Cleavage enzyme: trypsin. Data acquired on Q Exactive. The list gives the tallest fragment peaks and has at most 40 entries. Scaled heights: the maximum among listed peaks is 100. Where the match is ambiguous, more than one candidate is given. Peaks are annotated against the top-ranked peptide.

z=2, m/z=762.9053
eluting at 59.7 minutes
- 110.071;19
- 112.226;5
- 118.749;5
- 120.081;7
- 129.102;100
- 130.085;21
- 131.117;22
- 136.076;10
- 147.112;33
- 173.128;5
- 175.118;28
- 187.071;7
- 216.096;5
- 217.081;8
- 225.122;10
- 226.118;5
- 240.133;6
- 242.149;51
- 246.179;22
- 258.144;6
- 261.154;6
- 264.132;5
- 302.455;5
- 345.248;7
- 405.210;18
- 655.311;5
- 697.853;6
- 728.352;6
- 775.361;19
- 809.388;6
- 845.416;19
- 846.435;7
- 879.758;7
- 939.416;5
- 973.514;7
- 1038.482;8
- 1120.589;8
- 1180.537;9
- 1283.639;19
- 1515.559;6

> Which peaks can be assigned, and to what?
147.11	y1
246.18	y2
345.25	y3
845.42	y8
973.51	y9
1120.59	y10
1283.64	y11
242.15	b2
405.21	b3
1038.48	b8
1180.54	b10
129.10	y1-H2O
130.09	y1-NH3
697.85	y12-NH3²⁺
225.12	b2-NH3
120.08	imm. F
136.08	imm. Y

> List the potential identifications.
#1 LQYFKDNEAAVVK | 99%

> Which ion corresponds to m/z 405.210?
The annotation at m/z 405.210 is b3, which stands for the first 3 residues (LQY), charge 1+.